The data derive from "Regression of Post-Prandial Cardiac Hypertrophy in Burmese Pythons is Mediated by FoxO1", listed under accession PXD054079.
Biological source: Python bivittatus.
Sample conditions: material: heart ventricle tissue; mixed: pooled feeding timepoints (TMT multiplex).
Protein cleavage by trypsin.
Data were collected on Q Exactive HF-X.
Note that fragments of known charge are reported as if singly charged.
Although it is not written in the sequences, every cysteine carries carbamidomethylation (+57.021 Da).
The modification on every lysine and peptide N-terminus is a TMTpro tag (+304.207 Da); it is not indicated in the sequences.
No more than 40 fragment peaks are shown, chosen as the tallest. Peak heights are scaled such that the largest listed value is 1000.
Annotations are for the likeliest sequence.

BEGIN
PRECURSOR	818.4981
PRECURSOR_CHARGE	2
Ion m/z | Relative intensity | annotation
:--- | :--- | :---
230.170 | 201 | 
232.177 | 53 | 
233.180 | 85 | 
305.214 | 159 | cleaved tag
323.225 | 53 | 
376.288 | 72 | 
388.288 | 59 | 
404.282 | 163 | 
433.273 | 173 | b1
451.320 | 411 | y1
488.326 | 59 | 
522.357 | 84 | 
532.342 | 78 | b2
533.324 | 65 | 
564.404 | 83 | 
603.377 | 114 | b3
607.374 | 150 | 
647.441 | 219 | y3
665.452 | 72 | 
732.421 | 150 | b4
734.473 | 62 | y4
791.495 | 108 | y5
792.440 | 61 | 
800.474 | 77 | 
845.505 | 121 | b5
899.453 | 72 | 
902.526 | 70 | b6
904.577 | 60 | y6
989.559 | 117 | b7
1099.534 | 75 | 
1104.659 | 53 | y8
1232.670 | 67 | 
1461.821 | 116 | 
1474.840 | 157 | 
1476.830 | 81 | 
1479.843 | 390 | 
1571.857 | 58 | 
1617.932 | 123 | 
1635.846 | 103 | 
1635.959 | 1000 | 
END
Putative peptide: QVAELGSPVK - firm
Elemental formula: C61[13C]14H128N14[15N]4O21; Matched intensity: 35%; Bonds covered: 8 of 9; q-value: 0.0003; Organism: Python bivittatus; Observed mass: 1634.982 Da